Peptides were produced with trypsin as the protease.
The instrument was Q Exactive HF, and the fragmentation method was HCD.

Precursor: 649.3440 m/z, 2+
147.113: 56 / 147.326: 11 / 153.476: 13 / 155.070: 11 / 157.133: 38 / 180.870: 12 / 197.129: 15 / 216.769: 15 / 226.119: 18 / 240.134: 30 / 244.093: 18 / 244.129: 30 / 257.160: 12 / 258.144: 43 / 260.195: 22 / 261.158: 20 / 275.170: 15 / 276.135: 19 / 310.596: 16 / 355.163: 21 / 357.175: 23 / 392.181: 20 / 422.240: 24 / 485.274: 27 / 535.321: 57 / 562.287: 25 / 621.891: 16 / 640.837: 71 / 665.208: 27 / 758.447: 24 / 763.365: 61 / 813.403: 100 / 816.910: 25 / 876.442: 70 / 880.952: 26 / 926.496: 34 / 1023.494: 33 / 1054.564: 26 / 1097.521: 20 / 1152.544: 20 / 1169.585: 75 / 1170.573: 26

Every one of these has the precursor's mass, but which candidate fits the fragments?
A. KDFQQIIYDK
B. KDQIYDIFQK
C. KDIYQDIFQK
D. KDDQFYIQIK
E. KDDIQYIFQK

The answer is KDQIYDIFQK, option B. Matching b and y ions: 4 for A, 13 for B, 10 for C, 5 for D and 10 for E.

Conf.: 0.99
Identified fragments: 147.113 y1; 226.119 b2-H2O; 244.093 int. DQ; 244.129 b2; 257.160 y2-H2O; 258.144 y2-NH3; 261.158 int. IF; 275.170 y2; 276.135 int. FQ; 355.163 b3-NH3; 357.175 int. DQI; 392.181 int. IYD; 422.240 y3; 485.274 b4; 535.321 y4; 640.837 parent-NH3++; 763.365 b6; 813.403 y6; 876.442 b7; 926.496 y7; 1023.494 b8; 1054.564 y8; 1152.544 y9-NH3; 1169.585 y9